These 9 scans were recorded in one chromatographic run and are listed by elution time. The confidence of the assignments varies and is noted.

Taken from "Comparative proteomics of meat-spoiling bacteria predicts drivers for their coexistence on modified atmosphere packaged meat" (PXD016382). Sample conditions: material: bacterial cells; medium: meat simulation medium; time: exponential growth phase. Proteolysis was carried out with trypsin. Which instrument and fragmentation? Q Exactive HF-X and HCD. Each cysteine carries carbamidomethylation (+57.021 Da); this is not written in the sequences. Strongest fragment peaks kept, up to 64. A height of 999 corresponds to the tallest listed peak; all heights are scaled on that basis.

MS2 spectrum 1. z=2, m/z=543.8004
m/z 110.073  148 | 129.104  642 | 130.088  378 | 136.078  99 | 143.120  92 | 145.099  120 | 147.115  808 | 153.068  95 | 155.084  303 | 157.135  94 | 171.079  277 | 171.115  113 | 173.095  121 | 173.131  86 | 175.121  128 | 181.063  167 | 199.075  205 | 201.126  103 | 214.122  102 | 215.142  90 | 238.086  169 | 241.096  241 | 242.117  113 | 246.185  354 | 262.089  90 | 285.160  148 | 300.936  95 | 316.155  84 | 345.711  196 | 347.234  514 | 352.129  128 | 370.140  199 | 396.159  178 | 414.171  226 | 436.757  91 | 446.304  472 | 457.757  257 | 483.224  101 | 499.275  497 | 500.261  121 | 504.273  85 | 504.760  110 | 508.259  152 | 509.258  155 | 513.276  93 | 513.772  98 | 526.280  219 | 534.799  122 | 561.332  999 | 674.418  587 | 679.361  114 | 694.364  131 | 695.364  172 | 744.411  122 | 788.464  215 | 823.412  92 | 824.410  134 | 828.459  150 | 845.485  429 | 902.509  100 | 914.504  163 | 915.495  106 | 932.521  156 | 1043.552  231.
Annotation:
| m/z | ion |
|---|---|
| 129.104 | y1-H2O |
| 130.088 | y1-NH3 |
| 145.099 | a2 |
| 147.115 | y1 |
| 153.068 | int(TS[Dehydrated]-H2O) |
| 155.084 | b2-H2O |
| 171.079 | int(TS[Dehydrated]) |
| 173.095 | b2 |
| 173.131 | int(VT-CO) |
| 201.126 | int(VT) |
| 214.122 | a3 |
| 241.096 | int(S[Dehydrated]GN) |
| 242.117 | b3 |
| 246.185 | y2 |
| 285.160 | int(GNI) |
| 316.155 | int(DVT) |
| 347.234 | y3 |
| 396.159 | b5-NH3 |
| 446.304 | y4 |
| 457.757 | y9 2+ |
| 499.275 | y10-H2O 2+ |
| 508.259 | b6-H2O |
| 534.799 | prec-H2O 2+ |
| 561.332 | y5 |
| 674.418 | y6 |
| 788.464 | y7 |
| 823.412 | b9-H2O |
| 828.459 | y8-NH3 |
| 845.485 | y8 |
| 914.504 | y9 |
Sequence: ATS[Dehydrated]GNIDVTVK
Posterior probability: 65%
Runners-up: AT[Dehydrated]SGNIDVTVK (25%)
Too few site-determining ions to place the modification firmly.
From protein: Organic hydroperoxide resistance protein (RAK27_09545, A0AAW9K668)

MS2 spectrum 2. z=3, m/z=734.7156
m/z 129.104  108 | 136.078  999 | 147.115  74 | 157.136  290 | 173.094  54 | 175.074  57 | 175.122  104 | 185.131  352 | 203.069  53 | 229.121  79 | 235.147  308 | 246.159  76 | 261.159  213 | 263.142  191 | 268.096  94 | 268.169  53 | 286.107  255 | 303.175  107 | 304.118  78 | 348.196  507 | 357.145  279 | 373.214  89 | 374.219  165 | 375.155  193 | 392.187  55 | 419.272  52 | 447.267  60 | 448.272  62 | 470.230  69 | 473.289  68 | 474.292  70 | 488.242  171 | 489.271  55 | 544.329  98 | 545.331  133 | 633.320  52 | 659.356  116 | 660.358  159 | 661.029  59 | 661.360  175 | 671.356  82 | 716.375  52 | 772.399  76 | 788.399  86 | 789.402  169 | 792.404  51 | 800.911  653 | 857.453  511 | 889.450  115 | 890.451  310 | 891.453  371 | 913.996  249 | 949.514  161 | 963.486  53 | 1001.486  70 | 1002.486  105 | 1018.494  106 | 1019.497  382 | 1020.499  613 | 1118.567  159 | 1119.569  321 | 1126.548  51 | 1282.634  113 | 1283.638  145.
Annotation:
| m/z | ion |
|---|---|
| 129.104 | y1-H2O |
| 147.115 | y1 |
| 175.074 | a2 |
| 203.069 | b2 |
| 261.159 | y2 |
| 286.107 | b3-H2O |
| 304.118 | b3 |
| 357.145 | b4-H2O |
| 373.214 | int(STAL) |
| 375.155 | b4 |
| 470.230 | b5-H2O |
| 488.242 | b5 |
| 489.271 | y4 |
| 772.399 | y13 2+ |
| 792.404 | y14-NH3 2+ |
| 800.911 | y14 2+ |
| 857.453 | y15 2+ |
| 913.996 | y16 2+ |
| 949.514 | y17 2+ |
| 1019.497 | b19-NH3 2+ |
Sequence: DSTALIGNERPVETTQLDNK via the M+1 peak
Posterior probability: 90%
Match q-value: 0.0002; From protein: DnaD domain protein (RAK27_15720, A0AAW9JZM0); Residues whose order the peaks leave open: D1-S2, N8-Q16, L17-D18

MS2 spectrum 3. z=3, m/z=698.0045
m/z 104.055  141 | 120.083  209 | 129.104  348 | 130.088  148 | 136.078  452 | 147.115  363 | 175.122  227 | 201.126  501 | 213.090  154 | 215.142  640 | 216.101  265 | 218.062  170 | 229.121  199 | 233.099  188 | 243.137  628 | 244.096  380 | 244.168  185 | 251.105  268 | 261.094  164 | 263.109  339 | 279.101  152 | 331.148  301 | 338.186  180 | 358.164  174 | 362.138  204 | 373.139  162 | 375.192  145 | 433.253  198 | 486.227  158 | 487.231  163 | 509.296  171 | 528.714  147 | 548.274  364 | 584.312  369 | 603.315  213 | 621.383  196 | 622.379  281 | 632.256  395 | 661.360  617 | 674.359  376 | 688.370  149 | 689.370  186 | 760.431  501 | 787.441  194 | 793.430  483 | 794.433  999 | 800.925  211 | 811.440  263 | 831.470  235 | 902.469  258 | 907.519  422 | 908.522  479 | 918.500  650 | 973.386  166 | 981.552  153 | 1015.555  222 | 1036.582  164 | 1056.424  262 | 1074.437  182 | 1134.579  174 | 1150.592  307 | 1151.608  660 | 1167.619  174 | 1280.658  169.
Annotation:
| m/z | ion |
|---|---|
| 104.055 | immonium M |
| 120.083 | immonium F |
| 129.104 | y1-H2O |
| 130.088 | y1-NH3 |
| 147.115 | y1 |
| 201.126 | y2-NH3 |
| 528.714 | b9-H2O 2+ |
| 548.274 | y5 |
| 632.256 | b5 |
| 661.360 | y6 |
| 760.431 | y7 |
| 831.470 | y8 |
| 918.500 | y9 |
| 973.386 | b8 |
| 1056.424 | b9-H2O |
| 1074.437 | b9 |
Sequence: ESHMFPDETVSAVIDSQAK via the M+1 peak
Posterior probability: 99%
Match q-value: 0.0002; From protein: MBL fold metallo-hydrolase (RAK27_10175, A0AAW9JTX6); Residues whose order the peaks leave open: E1-F5, P6-E8, D15-A18

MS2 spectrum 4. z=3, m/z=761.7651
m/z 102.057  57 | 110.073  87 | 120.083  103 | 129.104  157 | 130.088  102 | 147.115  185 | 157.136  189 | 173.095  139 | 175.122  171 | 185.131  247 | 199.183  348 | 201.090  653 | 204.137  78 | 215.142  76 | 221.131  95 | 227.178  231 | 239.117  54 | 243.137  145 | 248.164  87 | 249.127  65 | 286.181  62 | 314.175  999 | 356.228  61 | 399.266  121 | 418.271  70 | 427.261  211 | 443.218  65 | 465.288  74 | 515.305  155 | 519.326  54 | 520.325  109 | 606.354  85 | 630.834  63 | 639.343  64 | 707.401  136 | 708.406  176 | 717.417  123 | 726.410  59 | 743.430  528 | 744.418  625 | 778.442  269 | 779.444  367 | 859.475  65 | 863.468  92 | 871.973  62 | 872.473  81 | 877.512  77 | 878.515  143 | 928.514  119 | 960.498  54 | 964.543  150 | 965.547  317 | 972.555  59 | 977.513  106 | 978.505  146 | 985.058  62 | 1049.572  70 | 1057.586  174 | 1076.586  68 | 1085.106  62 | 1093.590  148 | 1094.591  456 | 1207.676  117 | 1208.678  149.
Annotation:
| m/z | ion |
|---|---|
| 102.057 | immonium E |
| 129.104 | y1-H2O |
| 130.088 | y1-NH3 |
| 147.115 | y1 |
| 157.136 | a2 |
| 185.131 | b2 |
| 204.137 | y2 |
| 286.181 | a3 |
| 314.175 | b3 |
| 399.266 | a4 |
| 427.261 | b4 |
| 871.973 | y16 2+ |
| 872.473 | y16 2+ 13C |
| 928.514 | y17 2+ |
| 985.058 | y18 2+ |
| 1049.572 | y19 2+ |
| 1057.586 | y10 |
| 1076.586 | y20-NH3 2+ |
| 1085.106 | y20 2+ |
| 1207.676 | b11-H2O |
| 1208.678 | b11-NH3 |
Sequence: IAELLQNVESKPSPLQMTVGK via the M+1 peak
Posterior probability: 90%
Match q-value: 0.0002; From protein: Cation-transporting P-type ATPase (RAK27_14715, A0AAW9K805); Residues whose order the peaks leave open: Q6-K11, P12-V19

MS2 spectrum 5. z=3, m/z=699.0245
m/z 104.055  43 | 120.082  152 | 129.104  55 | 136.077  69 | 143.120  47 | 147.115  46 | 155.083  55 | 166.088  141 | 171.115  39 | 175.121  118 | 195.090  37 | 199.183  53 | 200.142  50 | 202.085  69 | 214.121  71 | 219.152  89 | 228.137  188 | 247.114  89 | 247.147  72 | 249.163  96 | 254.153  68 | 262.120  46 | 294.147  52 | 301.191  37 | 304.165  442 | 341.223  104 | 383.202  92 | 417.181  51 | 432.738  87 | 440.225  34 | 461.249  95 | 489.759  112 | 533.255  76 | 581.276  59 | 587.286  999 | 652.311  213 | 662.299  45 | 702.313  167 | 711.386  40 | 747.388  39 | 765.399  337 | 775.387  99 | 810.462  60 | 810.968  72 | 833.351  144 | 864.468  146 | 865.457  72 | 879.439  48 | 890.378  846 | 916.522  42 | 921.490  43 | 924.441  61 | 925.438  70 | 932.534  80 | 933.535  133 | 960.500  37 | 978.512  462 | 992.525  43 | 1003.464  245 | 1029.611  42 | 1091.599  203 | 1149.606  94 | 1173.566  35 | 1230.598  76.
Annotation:
| m/z | ion |
|---|---|
| 104.055 | immonium M |
| 143.120 | int(GL-CO) |
| 171.115 | int(GL) |
| 175.121 | y1 |
| 195.090 | b2 |
| 214.121 | int(VGG) |
| 228.137 | int(GGL) |
| 294.147 | y5 2+ |
| 304.165 | y2 |
| 341.223 | int(ALVG) |
| 383.202 | b8 2+ |
| 417.181 | y7 2+ |
| 432.738 | b9 2+ |
| 461.249 | b10 2+ |
| 489.759 | b11 2+ |
| 581.276 | b6 |
| 587.286 | y5 |
| 652.311 | b7 |
| 702.313 | y6 |
| 747.388 | b8-H2O |
| 765.399 | b8 |
| 833.351 | y7 |
| 864.468 | b9 |
| 890.378 | y8 |
| 921.490 | b10 |
| 960.500 | b11-H2O |
| 978.512 | b11 |
| 1003.464 | y9 |
| 1091.599 | b12 |
| 1173.566 | y11 |
| 1230.598 | y12 |
Sequence: GHGTDIALVGGLLGMDPADER via the M+1 peak
Posterior probability: 99%
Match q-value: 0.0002; From protein: L-serine deaminase (sdaAB, A0AAW9K6S1); Residues whose order the peaks leave open: G1-H2, G3-I6, P17-D19

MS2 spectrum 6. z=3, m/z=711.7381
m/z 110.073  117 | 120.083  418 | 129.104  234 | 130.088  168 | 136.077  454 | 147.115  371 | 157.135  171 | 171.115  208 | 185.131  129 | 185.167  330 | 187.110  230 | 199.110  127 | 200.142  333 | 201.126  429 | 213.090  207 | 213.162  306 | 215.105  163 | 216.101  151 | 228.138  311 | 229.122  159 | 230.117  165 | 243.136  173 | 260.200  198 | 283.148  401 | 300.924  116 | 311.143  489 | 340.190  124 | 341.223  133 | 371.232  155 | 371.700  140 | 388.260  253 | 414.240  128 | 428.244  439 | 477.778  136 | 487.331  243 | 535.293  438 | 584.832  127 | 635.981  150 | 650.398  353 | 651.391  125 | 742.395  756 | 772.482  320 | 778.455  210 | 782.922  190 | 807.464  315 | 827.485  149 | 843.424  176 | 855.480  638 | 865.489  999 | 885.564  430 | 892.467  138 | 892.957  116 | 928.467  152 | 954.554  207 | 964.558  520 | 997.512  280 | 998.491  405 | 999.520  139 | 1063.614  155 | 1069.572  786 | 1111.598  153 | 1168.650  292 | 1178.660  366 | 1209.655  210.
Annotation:
| m/z | ion |
|---|---|
| 129.104 | y1-H2O |
| 130.088 | y1-NH3 |
| 136.077 | immonium Y |
| 147.115 | y1 |
| 185.167 | int(IV-CO) |
| 187.110 | int(VS) |
| 200.142 | int(NI-CO) |
| 213.162 | int(IV) |
| 215.105 | int(VD) |
| 216.101 | int(TN) |
| 228.138 | int(NI) |
| 260.200 | y2 |
| 341.223 | int(VQL) |
| 371.232 | y3-NH3 |
| 371.700 | b6 2+ |
| 388.260 | y3 |
| 414.240 | int(VVSQ) |
| 428.244 | b7 2+ |
| 477.778 | b8 2+ |
| 487.331 | y4 |
| 535.293 | b9 2+ |
| 584.832 | b10 2+ |
| 650.398 | y5 |
| 742.395 | b6 |
| 778.455 | y6 |
| 827.485 | a7 |
| 855.480 | b7 |
| 865.489 | y7 |
| 954.554 | b8 |
| 964.558 | y8 |
| 1069.572 | b9 |
| 1168.650 | b10 |
| 1178.660 | y10 |
Sequence: IRQETNIVDVVSQYVQLK via the M+1 peak
Posterior probability: 99%
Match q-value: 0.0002; From protein: DNA primase (dnaG, A0AAW9JQV8); Residues whose order the peaks leave open: I1-N6

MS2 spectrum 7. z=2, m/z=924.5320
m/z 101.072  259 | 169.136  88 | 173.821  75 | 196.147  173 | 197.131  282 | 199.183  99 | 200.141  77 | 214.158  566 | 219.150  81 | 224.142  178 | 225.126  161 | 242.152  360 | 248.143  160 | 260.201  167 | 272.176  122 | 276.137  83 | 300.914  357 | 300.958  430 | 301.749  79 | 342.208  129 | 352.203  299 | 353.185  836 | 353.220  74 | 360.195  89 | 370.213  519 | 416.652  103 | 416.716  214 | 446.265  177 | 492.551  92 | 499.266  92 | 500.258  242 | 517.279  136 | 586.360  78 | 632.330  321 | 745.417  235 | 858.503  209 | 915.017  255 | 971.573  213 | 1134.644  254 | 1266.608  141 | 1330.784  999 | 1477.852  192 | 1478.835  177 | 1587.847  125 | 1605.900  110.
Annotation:
| m/z | ion |
|---|---|
| 101.072 | a1 |
| 169.136 | int(PV-CO) |
| 197.131 | int(PV) |
| 214.158 | a2 |
| 224.142 | b2-H2O |
| 225.126 | b2-NH3 |
| 242.152 | b2 |
| 248.143 | int(QF-CO) |
| 260.201 | y2 |
| 276.137 | int(QF) |
| 342.208 | a3 |
| 352.203 | b3-H2O |
| 353.185 | b3-NH3 |
| 360.195 | int(PVY) |
| 370.213 | b3 |
| 446.265 | y4 |
| 499.266 | b4-H2O |
| 500.258 | b4-NH3 |
| 517.279 | b4 |
| 632.330 | y6 |
| 745.417 | y7 |
| 858.503 | y8 |
| 915.017 | prec-H2O 2+ |
| 971.573 | y9 |
| 1134.644 | y10 |
| 1330.784 | y12 |
| 1477.852 | y13 |
| 1587.847 | b14 |
| 1605.900 | y14 |
Sequence: QIQFPVYLLIGEADLK via the M+1 peak
Posterior probability: 99%
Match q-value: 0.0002; From protein: Putative 2-succinyl-6-hydroxy-2,4-cyclohexadiene-1-carboxylate synthase (menH, A0AAW9K6U6); Residues whose order the peaks leave open: Q1-I2, P5-V6, G11-E12, A13-D14, L15-K16

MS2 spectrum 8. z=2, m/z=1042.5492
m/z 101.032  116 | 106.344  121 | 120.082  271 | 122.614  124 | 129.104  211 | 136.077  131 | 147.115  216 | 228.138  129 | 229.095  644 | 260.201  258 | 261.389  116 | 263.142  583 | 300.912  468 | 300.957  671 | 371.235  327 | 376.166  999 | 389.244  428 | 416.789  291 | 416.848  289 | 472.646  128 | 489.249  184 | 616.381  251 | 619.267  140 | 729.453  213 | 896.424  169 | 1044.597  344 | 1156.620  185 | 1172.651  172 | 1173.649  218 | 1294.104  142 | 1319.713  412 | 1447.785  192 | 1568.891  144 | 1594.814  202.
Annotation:
| m/z | ion |
|---|---|
| 120.082 | immonium F |
| 129.104 | y1-H2O |
| 147.115 | y1 |
| 228.138 | int(LN) |
| 229.095 | b2 |
| 260.201 | y2 |
| 371.235 | y3-H2O |
| 376.166 | b3 |
| 389.244 | y3 |
| 489.249 | b4 |
| 616.381 | y5 |
| 619.267 | b5-NH3 |
| 729.453 | y6 |
| 1044.597 | y9 |
| 1172.651 | y10 |
| 1173.649 | y10 13C |
| 1319.713 | y11 |
| 1447.785 | y12 |
| 1594.814 | y13 |
Sequence: NNFLM[Oxidation]QFQSDILNIEIK via the M+1 peak
Posterior probability: 99%
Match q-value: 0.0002; Residues whose order the peaks leave open: S9-I11, N13-I14

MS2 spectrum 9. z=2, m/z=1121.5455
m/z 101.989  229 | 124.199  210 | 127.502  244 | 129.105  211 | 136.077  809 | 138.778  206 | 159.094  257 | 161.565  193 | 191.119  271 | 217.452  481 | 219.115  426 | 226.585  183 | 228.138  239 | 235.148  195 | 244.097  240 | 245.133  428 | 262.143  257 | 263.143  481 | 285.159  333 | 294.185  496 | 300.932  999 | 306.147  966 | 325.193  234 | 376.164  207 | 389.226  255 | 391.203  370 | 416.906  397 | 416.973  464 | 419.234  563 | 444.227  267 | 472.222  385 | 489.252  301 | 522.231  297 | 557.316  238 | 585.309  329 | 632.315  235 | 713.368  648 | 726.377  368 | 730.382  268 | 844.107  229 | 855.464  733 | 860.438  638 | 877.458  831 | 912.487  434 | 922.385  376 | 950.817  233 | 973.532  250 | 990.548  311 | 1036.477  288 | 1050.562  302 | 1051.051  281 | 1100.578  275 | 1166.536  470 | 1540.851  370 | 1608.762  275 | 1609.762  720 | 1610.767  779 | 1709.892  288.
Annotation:
| m/z | ion |
|---|---|
| 129.105 | y1-H2O |
| 191.119 | a2 |
| 219.115 | b2 |
| 262.143 | y2 |
| 389.226 | b4 |
| 522.231 | y4 |
| 632.315 | b6 |
| 922.385 | y8 |
| 1166.536 | y10 |
| 1608.762 | y14 |
| 1609.762 | y14 13C |
| 1610.767 | y14 13C2 |
Sequence: AFIGNEPFVVMLGDDIMEDK via the M+2 peak
Posterior probability: 65%
Runners-up: AFIGN[Deamidated]EPFVVMLGDDIMEDK via the M+1 peak (10%); AFVGNEPFVVM[Oxidation]LGDDLMEDK (5%)